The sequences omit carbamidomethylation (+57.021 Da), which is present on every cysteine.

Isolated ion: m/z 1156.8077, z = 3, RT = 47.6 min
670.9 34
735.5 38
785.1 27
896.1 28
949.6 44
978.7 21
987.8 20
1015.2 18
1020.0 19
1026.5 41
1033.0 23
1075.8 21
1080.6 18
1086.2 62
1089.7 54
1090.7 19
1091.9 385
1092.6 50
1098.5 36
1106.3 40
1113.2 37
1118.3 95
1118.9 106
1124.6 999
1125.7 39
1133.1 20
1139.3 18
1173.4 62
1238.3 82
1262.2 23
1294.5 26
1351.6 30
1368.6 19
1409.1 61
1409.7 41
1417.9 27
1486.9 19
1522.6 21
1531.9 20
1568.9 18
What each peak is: y11^2 = 670.9; y12^2 +E = 735.5; y13^2 +V = 785.1; y16^2 +EAE = 949.6; y22^2 = 1351.6; y23^2 +D = 1409.1; y21-H3PO4^2 = 1238.3; y24-H3PO4^2 = 1417.9; prec-H3PO4^3 = 1124.6
Best match: MYLEDDELS[Phospho]NS[Phospho]NEAEVEEAEEREHLLSK
Certainty: fair, 80%
Other possibilities: MYLEDDELS[Phospho]NSNEAEVEEAEEREHLLS[Phospho]K [speculative, 5%]
From protein: Synaptonemal complex protein 2 (Sycp2, Q9CUU3)
Location: 1267-1294
Protein's organism: Mus musculus
Measured neutral mass: 3467.401 Da

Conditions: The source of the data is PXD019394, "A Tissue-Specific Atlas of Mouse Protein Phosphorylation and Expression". Sample species: Mus musculus. Recorded for this sample: run type: fraction series; material: testis; extract: phosphopeptides, SCX-IMAC enrichment; fraction: 9. Protease for the digest: trypsin. The instrument in this experiment was LTQ Orbitrap; ions were fragmented by CID. The fragment scans are low resolution (about ±0.5 m/z).